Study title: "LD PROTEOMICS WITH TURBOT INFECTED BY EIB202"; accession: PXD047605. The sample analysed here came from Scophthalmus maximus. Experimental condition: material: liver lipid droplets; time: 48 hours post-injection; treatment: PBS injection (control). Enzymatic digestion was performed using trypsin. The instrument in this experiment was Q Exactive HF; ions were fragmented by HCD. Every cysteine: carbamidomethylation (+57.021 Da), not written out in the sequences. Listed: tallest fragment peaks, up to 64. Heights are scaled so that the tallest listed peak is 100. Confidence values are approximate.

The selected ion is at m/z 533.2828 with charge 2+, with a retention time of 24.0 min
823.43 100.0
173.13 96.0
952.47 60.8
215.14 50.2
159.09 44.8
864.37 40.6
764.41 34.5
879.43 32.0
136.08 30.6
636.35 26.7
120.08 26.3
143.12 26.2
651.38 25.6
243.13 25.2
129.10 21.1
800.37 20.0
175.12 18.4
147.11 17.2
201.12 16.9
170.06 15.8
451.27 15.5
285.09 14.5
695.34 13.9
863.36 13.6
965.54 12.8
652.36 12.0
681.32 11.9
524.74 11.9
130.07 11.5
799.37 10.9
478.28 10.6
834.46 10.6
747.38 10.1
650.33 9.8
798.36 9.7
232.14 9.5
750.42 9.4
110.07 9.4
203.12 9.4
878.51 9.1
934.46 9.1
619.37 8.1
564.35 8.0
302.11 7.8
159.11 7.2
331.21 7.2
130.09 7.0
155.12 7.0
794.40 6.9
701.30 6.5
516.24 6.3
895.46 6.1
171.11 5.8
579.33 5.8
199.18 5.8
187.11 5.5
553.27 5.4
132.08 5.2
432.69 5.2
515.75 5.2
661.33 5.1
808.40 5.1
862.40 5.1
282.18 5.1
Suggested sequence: IEGDSIYIR
P(correct): 99%
Modified residues: none | Formula: C47H76N12O16 | Mass error: +0.8 ppm | Share of listed intensity explained: 31%
Peaks accounted for: 136.08 [imm(Y)], 175.12 [y1], 215.14 [a2], 243.13 [b2], 451.27 [y3], 564.35 [y4], 651.38 [y5], 823.43 [y7], 934.46 [y8-H2O], 952.47 [y8]
Probable second peptide in the scan: WDQGTFVGR (2+, m/z 533.26): 232.14 [y2], 302.11 [b2], 331.21 [y3], 478.28 [y4], 579.33 [y5], 636.35 [y6], 764.41 [y7], 879.43 [y8]